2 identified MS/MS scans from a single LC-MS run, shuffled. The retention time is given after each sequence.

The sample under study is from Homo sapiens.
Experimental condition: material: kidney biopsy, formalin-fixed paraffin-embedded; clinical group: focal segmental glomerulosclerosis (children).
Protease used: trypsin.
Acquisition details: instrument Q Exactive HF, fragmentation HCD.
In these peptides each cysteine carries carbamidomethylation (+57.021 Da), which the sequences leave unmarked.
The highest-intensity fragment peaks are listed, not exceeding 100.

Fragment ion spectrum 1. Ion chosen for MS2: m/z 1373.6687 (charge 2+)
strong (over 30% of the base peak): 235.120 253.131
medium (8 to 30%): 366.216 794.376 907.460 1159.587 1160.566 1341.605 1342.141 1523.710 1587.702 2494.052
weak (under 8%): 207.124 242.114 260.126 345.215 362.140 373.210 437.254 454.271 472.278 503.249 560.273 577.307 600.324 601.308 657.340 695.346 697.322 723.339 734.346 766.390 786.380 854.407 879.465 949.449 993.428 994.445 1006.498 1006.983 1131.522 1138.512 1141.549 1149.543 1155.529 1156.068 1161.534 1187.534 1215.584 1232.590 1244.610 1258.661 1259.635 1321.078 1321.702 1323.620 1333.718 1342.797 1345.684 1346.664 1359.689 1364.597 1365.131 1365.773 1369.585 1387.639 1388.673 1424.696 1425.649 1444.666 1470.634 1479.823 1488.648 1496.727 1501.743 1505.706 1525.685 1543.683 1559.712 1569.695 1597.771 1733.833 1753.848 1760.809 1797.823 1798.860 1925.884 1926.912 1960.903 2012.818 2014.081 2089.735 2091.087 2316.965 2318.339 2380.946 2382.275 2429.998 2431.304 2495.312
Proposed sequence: TTGIVM[Oxidation]DSGDGVTHTVPIYEGYALPH - 99%
Interpreted peaks:
235.120: y2-H2O
242.114: b3-H2O
253.131: y2
260.126: b3
345.215: a4
362.140: internal VM[Oxidation]D
366.216: y3
373.210: b4
437.254: y4
454.271: b5-H2O
472.278: b5
503.249: internal PIYE
560.273: internal PIYEG
600.324: y5
601.308: b6-H2O
657.340: y6
723.339: internal PIYEGY
734.346: b7
786.380: y7
794.376: b16^2
949.449: y8
993.428: b10
1006.983: y19^2
1141.549: y10-H2O
1155.529: b22^2
1159.587: y10
1187.534: y22^2
1258.661: y11
1323.620: b14-CH4SO
1359.689: y12
1365.131: precursor-NH3^2
1369.585: b14-H2O
1387.639: b14
1470.634: b15-H2O
1488.648: b15
1496.727: y13
1569.695: b16-H2O
1587.702: b16
1597.771: y14
1960.903: b19
Elution time: 43.0 minutes

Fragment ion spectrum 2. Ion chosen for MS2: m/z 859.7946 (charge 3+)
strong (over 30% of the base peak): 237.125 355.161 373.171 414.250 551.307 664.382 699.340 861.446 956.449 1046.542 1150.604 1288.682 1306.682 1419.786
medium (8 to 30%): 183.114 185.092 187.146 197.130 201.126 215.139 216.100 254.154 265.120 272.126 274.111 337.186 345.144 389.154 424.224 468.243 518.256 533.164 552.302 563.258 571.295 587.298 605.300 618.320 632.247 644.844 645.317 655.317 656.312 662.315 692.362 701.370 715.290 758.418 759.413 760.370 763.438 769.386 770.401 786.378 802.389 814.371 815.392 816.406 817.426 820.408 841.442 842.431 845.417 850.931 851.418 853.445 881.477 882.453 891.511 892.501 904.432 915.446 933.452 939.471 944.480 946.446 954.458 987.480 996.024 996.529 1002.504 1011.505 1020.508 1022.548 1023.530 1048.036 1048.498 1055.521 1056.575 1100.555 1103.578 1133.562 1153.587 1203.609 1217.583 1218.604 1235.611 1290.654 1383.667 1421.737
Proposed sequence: GDVTITNDGATILK[Formyl]QMQVLHPAAR - 90%
Interpreted peaks:
272.126: b3
355.161: b4-H2O
373.171: b4
414.250: y4
468.243: b5-H2O
551.307: y5
587.298: b6
664.382: y6
758.418: y13-NH3^2
763.438: y7
769.386: b15-H2O^2
881.477: y16^2
891.511: y8
996.024: y18^2
996.529: y18^2 iso1
1022.548: y9
1046.542: y19^2
1133.562: y10-NH3
1150.604: y10
1153.587: y21^2
1306.682: y11
1419.786: y12
Elution time: 56.6 minutes